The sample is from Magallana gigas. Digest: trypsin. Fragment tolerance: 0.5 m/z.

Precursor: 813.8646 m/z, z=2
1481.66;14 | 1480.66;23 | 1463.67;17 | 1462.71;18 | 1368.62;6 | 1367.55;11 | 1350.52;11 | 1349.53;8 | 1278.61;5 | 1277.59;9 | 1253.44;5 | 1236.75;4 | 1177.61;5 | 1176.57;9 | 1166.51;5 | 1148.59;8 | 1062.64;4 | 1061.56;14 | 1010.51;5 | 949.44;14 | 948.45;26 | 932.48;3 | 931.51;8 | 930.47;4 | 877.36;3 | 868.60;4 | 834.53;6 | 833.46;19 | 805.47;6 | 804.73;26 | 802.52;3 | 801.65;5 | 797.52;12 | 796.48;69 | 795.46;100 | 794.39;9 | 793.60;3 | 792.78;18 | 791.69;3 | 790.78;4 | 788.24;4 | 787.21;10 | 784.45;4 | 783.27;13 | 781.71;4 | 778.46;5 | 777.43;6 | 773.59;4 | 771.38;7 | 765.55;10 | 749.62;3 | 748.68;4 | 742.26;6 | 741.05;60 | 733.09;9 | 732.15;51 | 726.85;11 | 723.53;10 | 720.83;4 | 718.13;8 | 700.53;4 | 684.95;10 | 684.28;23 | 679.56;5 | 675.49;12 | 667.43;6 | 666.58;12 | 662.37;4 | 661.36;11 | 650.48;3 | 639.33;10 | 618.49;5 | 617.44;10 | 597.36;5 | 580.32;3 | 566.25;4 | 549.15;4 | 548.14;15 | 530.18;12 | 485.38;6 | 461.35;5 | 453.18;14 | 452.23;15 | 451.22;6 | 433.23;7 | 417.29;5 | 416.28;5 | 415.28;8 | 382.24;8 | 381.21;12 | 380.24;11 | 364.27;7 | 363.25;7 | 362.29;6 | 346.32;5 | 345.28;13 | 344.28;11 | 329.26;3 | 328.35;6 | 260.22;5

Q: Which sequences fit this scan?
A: EGYTDLDTDRSNIQ, 99%

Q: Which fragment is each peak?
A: y2 at 260.22 | b4-H2O at 433.23 | b4 at 451.22 | y4 at 461.35 | b5-H2O at 548.14 | b5 at 566.25 | y5 at 617.44 | y5 13C at 618.49 | y11^2+ at 639.33 | b6-H2O at 661.36 | b6-H2O 13C at 662.37 | b12^2+ at 684.28 | y12^2+ at 720.83 | b13^2+ at 741.05 | b7 at 794.39 | precursor-H2O^2+ at 804.73 | y7 at 833.46 | y7 13C at 834.53 | b8-H2O at 877.36 | y8-H2O at 930.47 | y8-NH3 at 931.51 | y8-NH3 13C at 932.48 | y8 at 948.45 | y8 13C at 949.44 | b9 at 1010.51 | y9 at 1061.56 | y9 13C at 1062.64 | b10-H2O at 1148.59 | b10 at 1166.51 | y10 at 1176.57 | y10 13C at 1177.61 | b11 at 1253.44 | y11 at 1277.59 | y11 13C at 1278.61 | b12-H2O at 1349.53 | b12-NH3 at 1350.52 | b12 at 1367.55 | b12 13C at 1368.62 | b13-H2O at 1462.71 | b13 at 1480.66 | b13 13C at 1481.66

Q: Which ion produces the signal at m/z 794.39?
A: m/z 794.39 is assigned as b7, that is, the first 7 residues (EGYTDLD), charge 1+.

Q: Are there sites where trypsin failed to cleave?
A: Yes: after R10 (1 in all).

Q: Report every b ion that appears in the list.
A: b4, b5, b7, b9, b10, b11, b12 and b13.